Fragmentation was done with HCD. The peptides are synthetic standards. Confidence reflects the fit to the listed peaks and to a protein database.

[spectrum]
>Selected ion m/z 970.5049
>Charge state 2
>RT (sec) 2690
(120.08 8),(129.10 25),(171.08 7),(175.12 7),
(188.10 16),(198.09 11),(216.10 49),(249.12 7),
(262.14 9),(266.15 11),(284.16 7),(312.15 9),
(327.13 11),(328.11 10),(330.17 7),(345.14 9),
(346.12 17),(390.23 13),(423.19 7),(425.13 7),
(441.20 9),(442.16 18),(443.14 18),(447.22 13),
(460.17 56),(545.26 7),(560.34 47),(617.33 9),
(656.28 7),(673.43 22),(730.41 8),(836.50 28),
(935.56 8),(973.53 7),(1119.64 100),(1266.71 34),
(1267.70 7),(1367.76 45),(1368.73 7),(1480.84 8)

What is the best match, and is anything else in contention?
NTEDITFPSVYIGLKDK, probability 99%

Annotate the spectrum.
262.14 y2 +DK
390.23 y3 +K
560.34 y5 +GL
673.43 y6 +I
836.50 y7 +Y
935.56 y8 +V
1119.64 y10 +PS
1266.71 y11 +F
1367.76 y12 +T
1480.84 y13 +I
216.10 b2 +NT
345.14 b3 +E
460.17 b4 +D
129.10 y1-H2O
198.09 b2-H2O
327.13 b3-H2O
328.11 b3-NH3
442.16 b4-H2O
443.14 b4-NH3
656.28 b6-H2O
188.10 a2
249.12 internal TF
266.15 internal PSV-H2O
284.16 internal PSV
312.15 internal DIT-H2O
330.17 internal DIT
346.12 internal TED
617.33 internal PSVYIG
120.08 imm(F)

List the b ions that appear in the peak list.
b2, b3 and b4.

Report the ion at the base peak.
mz=1119.64; ion=y10; description=the last 10 residues (PSVYIGLKDK), charge 1+

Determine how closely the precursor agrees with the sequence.
m/z calculated: 970.5042. Resulting error: +0.7 ppm.

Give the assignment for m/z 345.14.
m/z 345.14 is assigned as b3, that is, the first 3 residues (NTE), charge 1+.